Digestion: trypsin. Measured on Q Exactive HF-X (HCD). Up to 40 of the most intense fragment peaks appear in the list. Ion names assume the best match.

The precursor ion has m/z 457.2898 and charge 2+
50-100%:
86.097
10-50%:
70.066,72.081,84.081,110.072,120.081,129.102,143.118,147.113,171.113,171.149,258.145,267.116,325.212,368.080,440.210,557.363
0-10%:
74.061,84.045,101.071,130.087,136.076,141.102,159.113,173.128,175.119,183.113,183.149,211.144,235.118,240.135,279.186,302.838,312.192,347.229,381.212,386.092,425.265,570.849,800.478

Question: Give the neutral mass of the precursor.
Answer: Applying (m/z − 1.00728) × 2 yields 912.565 Da.

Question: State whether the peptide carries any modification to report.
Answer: No, none.

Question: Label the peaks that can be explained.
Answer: 147.11 y1, 347.23 y3, 557.36 y5, 279.19 y5²⁺, 171.11 b2, 258.15 b3, 129.10 y1-H2O, 130.09 y1-NH3, 240.14 b3-H2O, 143.12 a2, 183.15 int(PL-CO), 211.14 int(PL), 312.19 int(PLT), 70.07 imm(P), 72.08 imm(V), 74.06 imm(T), 84.08 imm(K-NH3), 86.10 imm(L/I)

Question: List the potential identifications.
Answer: LGSVPLTVK
Confidence: confident, 99%